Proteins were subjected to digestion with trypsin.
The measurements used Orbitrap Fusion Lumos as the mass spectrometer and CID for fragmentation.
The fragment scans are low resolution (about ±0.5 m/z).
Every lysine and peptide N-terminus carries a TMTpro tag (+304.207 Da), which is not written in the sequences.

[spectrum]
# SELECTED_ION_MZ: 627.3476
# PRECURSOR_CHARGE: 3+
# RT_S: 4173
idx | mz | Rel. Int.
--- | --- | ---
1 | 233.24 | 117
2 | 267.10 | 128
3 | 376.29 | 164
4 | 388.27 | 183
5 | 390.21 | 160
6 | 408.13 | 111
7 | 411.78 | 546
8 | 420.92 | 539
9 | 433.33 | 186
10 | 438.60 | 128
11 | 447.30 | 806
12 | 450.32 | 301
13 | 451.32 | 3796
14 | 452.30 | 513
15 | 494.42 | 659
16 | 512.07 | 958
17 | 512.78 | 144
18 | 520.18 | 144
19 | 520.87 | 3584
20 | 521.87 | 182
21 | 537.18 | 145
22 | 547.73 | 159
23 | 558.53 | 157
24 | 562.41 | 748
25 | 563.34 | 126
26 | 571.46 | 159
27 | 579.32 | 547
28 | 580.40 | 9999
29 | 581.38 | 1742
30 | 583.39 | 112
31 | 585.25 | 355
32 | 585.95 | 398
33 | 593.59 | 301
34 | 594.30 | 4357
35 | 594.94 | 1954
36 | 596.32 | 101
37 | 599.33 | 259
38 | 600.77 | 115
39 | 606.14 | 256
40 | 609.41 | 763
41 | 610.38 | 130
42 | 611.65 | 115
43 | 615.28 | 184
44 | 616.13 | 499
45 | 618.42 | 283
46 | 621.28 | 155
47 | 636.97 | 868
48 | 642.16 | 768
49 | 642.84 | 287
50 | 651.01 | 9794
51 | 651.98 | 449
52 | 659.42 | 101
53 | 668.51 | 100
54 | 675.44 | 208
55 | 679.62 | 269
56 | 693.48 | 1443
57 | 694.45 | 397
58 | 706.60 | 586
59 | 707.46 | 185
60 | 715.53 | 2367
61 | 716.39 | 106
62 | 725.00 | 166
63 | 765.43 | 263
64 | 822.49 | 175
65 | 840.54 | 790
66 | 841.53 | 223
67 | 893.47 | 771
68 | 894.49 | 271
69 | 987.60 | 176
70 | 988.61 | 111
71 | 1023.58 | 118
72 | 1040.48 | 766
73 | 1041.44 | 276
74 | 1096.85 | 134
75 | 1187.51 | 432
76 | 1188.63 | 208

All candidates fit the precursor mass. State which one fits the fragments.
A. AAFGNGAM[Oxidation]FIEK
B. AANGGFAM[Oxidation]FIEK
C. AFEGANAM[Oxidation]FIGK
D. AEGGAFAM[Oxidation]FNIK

Chosen: A (AAFGNGAM[Oxidation]FIEK).

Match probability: 99%
Matched peaks:
- 451.32: y1
- 580.40: y2
- 693.48: y3
- 840.54: y4
- 420.92: y4^2
- 494.42: y5^2
- 447.30: b2
- 765.43: b5
- 893.47: b7
- 1040.48: b8
- 520.87: b8^2
- 1187.51: b9
- 651.01: b10^2
- 715.53: b11^2
- 562.41: y2-18
- 675.44: y3-18
- 512.07: b8-18^2
- 585.25: b9-18^2
- 594.30: b9^2 or b3
- 452.30: y1+i
- 563.34: y2-18+i
- 581.38: y2+i
- 694.45: y3+i
- 841.53: y4+i
- 894.49: b7+i
- 1041.44: b8+i
- 1188.63: b9+i